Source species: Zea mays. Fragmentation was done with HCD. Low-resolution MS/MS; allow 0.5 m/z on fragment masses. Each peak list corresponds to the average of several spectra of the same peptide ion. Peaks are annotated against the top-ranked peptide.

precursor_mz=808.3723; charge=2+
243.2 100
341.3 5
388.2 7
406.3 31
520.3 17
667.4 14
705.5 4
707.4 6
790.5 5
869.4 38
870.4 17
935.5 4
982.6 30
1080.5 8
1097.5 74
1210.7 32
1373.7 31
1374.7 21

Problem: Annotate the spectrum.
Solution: y4 520.3, y5 667.4, y7 869.4, y8 982.6, y9 1097.5, y10 1210.7, y11 1373.7, b2 243.2, b3 406.3, y9-NH3 1080.5, b3-H2O 388.2, y7 isotope 870.4, y11 isotope 1374.7

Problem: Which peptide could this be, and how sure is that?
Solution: IEYLDLDSFEDEK
Confidence: confident, 99%
Alternatives: n/a

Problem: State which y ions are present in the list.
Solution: y4, y5, y7, y8, y9, y10 and y11.